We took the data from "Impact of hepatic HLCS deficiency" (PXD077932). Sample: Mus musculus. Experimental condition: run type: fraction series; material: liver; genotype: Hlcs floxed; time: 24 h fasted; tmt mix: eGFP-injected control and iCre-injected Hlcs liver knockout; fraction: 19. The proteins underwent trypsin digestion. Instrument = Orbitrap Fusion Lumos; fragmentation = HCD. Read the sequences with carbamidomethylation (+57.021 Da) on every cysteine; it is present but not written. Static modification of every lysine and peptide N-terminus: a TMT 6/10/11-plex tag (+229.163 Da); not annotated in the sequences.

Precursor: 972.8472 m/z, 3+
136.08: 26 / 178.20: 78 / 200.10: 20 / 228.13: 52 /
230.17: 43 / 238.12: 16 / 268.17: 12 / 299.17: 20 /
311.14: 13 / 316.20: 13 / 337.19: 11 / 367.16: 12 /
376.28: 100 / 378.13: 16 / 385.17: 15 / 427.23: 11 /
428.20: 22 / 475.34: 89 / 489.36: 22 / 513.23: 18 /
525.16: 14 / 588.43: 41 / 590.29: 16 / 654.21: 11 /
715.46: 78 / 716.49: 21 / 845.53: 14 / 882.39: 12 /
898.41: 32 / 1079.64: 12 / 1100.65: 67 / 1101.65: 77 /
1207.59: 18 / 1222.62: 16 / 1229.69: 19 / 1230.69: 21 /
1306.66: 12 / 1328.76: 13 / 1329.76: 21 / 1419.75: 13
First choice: AQYPGICINNEVVEPSAEQIVK 0.90
Mods: only the fixed ones; Formula: C123[13C]8H212N30[15N]2O40S; Monoisotopic mass: 2915.5468 Da; Matched intensity: 53%; Cleavages seen: 8 of 21; Organism: Mus musculus; Cleavage: one end was not made by the enzyme; Order not shown by the fragments: A1-V12, P15-A17
Fragment assignments: immonium Y 136.08 | cleaved tag 230.17 | internal PGI 268.17 | y1 376.28 | internal EPSA 385.17 | internal PGIC 428.20 | y2 475.34 | internal PSAEQ 513.23 | y3 588.43 | y4 716.49 | y5 845.53 | y8 1100.65 | y8 M+1 1101.65 | y9 1229.69 | y9 M+1 1230.69 | y10 1328.76